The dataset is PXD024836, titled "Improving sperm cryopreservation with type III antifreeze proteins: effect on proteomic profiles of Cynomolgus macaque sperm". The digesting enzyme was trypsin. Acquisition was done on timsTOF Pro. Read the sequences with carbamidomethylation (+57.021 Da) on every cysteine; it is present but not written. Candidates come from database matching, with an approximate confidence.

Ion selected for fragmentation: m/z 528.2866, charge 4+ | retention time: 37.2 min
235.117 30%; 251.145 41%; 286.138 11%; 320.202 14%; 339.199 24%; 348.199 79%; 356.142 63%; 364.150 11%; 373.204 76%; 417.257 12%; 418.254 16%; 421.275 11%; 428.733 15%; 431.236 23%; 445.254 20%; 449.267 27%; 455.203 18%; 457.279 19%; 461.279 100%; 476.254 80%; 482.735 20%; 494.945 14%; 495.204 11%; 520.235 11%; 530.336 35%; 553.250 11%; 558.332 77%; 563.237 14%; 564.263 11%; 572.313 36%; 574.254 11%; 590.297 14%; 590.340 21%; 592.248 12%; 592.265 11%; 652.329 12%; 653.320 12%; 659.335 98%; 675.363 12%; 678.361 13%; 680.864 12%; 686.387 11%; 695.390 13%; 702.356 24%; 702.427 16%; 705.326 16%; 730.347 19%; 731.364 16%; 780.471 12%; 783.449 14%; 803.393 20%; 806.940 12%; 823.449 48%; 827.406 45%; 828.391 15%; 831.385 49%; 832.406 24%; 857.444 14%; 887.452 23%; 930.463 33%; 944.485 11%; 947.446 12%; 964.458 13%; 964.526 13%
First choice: HIPIPHIPQIHPEEVPEK
Estimated confidence: very likely, 90%
Modifications: none | Chemical formula: C98H152N26O26 | Intensity explained: 45% | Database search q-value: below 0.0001 | Residues whose order the peaks leave open: H1-I2, I7-I10, E13-V15, P16-K18
Fragment ions: 373.204 = y3+ +PEK | 730.347 = y6+ +EEV | 827.406 = y7+ +P | 964.458 = y8+ +H | 482.735 = y8++ | 251.145 = b2+ +HI | 348.199 = b3+ +P | 461.279 = b4+ +I | 558.332 = b5+ +P | 695.390 = b6+ +H | 320.202 = a3+ | 530.336 = a5+ | 339.199 = IPQ internal | 356.142 = PEE internal | 421.275 = IPIP internal | 445.254 = PIPH internal | 476.254 = HIPQ internal | 686.387 = PHIPQI internal